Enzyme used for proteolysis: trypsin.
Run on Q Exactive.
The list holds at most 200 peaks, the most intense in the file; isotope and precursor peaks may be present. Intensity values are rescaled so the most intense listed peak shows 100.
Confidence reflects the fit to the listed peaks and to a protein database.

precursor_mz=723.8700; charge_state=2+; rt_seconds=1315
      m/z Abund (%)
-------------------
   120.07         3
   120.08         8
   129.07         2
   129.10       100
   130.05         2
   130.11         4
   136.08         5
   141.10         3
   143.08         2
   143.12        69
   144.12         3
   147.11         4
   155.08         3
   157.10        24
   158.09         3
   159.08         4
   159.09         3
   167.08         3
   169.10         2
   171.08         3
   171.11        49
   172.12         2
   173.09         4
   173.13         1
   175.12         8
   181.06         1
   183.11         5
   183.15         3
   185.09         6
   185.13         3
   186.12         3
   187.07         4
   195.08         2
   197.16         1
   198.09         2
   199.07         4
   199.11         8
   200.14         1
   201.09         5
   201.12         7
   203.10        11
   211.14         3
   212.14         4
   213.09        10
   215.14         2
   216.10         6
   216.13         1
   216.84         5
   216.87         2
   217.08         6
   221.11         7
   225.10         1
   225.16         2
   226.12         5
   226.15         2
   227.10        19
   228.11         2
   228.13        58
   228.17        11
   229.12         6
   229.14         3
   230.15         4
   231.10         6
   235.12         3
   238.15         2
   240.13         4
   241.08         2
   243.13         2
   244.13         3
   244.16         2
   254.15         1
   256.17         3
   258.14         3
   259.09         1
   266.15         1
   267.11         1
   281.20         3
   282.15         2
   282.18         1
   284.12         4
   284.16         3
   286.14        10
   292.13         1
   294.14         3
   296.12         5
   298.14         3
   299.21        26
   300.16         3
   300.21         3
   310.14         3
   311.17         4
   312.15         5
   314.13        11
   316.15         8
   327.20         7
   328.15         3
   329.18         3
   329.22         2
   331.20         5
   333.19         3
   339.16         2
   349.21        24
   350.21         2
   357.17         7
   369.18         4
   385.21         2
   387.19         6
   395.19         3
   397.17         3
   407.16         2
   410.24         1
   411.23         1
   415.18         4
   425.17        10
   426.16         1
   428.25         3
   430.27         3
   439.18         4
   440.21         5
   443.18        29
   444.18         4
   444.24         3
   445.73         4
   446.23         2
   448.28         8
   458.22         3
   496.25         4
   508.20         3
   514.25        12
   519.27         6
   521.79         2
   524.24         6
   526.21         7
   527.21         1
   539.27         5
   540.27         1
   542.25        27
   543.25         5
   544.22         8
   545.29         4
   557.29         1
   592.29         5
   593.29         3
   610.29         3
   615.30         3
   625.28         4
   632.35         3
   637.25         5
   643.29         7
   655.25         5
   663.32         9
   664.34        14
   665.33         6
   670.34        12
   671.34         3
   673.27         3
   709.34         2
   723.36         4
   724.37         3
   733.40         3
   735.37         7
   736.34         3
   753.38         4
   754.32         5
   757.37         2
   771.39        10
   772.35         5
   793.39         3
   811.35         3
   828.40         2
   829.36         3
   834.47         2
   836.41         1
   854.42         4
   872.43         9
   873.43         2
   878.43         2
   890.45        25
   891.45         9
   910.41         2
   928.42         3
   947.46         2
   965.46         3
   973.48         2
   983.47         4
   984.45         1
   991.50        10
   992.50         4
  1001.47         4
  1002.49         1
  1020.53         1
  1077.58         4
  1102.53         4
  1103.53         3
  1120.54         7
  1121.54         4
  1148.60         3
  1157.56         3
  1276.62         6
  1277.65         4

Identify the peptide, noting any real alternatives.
{"AVGVETPESEVKTT": 0.99}

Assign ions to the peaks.
120.07 [y1] | 143.12 [a2] | 144.12 [a2 isotope] | 171.11 [b2] | 172.12 [b2 isotope] | 200.14 [a3] | 203.10 [y2-H2O] | 221.11 [y2] | 228.13 [b3] | 229.14 [b3 isotope] | 256.17 [internal-VGV] | 286.14 [internal-GVE] | 296.12 [internal-PES-H2O] | 298.14 [internal-SEV-H2O] | 299.21 [a4] | 300.21 [a4 isotope] | 310.14 [internal-ETP-H2O] | 314.13 [internal-PES] | 316.15 [internal-SEV] | 327.20 [b4] | 328.15 [internal-ETP] | 329.22 [internal-VKT] | 331.20 [y3-H2O] | 349.21 [y3] | 350.21 [y3 isotope] | 385.21 [internal-VGVE] | 387.19 [internal-GVET] | 415.18 [internal-TPES] | 430.27 [y4-H2O] | 443.18 [internal-PESE] | 444.18 [internal-PESE isotope] | 444.24 [internal-SEVK] | 445.73 [y8 2+] | 446.23 [y8 2+ isotope] | 448.28 [y4] | 496.25 [y9 2+] | 542.25 [internal-PESEV] | 543.25 [internal-PESEV isotope] | 557.29 [b6] | 670.34 [internal-PESEVK] | 793.39 [y7] | 872.43 [y8-H2O] | 873.43 [y8-H2O isotope] | 890.45 [y8] | 891.45 [y8 isotope] | 973.48 [y9-H2O] | 991.50 [y9] | 992.50 [y9 isotope] | 1102.53 [y10-H2O] | 1103.53 [y10-H2O isotope] | 1120.54 [y10] | 1121.54 [y10 isotope] | 1276.62 [y12]

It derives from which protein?
Elongation factor 3 (CC77DRAFT_1023106, A0A177DEN4, Alternaria alternata), residues 534 to 547 (other genes whose proteins hold it: 1).

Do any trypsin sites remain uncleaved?
1 skipped, after K12.